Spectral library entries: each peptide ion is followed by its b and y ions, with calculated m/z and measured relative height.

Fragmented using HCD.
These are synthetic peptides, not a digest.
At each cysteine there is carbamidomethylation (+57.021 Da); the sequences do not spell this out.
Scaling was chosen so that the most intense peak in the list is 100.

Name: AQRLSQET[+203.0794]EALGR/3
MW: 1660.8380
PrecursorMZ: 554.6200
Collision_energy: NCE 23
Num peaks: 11
175.119 10 y1
232.140 47 y2
342.693 12 b6^2+
345.224 41 y3
356.204 10 b3
407.214 53 b7^2+
416.262 100 y4
545.304 81 y5
684.379 31 b6
731.878 9 y11^2+
813.421 35 b7

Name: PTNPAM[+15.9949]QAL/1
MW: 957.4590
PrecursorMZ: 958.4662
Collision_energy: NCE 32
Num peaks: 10
313.151 46 b3
331.198 6 y3
410.203 17 b4
478.233 14 y4
481.241 37 b5
628.276 27 b6
646.323 100 y6
756.334 21 b7
760.366 9 y7
827.372 22 b8

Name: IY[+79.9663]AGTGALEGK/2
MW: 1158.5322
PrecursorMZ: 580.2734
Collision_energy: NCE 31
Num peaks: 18
147.113 5 y1
204.134 30 y2
333.177 15 y3
357.121 85 b2
428.158 18 b3
446.261 14 y4
485.180 6 b4
517.298 5 y5
574.320 17 y6
586.227 2 b5
643.249 2 b6
675.367 10 y7
714.286 10 b7
732.389 39 y8
803.426 100 y9
827.370 2 b8
956.412 2 b9
1046.455 56 y10

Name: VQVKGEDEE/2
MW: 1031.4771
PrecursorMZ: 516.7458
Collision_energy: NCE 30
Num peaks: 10
148.060 60 y1
228.134 82 b2
327.203 14 b3
443.219 11 b8^2+
641.362 8 b6
706.289 26 y6
756.389 18 b7
805.357 100 y7
885.431 24 b8
933.416 17 y8

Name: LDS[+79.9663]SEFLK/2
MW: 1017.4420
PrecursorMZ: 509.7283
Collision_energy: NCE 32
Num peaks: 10
147.113 100 y1
229.118 55 b2
260.197 54 y2
396.117 8 b3
407.265 64 y3
536.308 19 y4
612.191 5 b5
623.340 34 y5
790.338 47 y6
905.365 40 y7

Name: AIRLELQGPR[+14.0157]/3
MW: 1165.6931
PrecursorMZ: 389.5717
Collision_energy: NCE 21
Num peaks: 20
143.597 1 y2^2+
172.108 7 y3^2+
185.128 7 b2
189.135 6 y1
236.137 8 y4^2+
286.187 16 y2
292.182 13 b5^2+
292.679 6 y5^2+
341.230 4 b3
343.209 100 y3
348.724 14 b6^2+
412.753 13 b7^2+
454.314 5 b4
471.267 51 y4
491.793 29 y8^2+
548.335 5 y9^2+
583.356 66 b5
584.352 15 y5
696.440 40 b6
824.499 1 b7

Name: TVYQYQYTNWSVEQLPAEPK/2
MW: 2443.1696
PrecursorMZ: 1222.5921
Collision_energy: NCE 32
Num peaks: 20
147.113 1 y1
201.123 13 b2
244.166 40 y2
364.187 8 b3
373.208 3 y3
444.245 2 y4
492.245 11 b4
541.298 100 y5
654.382 15 y6
655.309 8 b5
782.441 6 y7
783.367 3 b6
911.483 14 y8
1010.552 6 y9
1097.584 25 y10
1283.663 13 y11
1397.706 10 y12
1498.754 15 y13
1661.817 10 y14
1789.875 3 y15

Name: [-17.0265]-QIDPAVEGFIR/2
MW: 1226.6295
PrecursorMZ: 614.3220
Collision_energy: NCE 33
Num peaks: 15
175.119 14 y1
225.123 13 b2
288.203 6 y2
340.150 7 b3
435.271 4 y3
437.203 65 b4
444.751 30 y8^2+
492.293 45 y4
508.240 23 b5
607.309 4 b6
621.336 100 y5
720.404 61 y6
791.441 32 y7
888.494 23 y8
1003.521 2 y9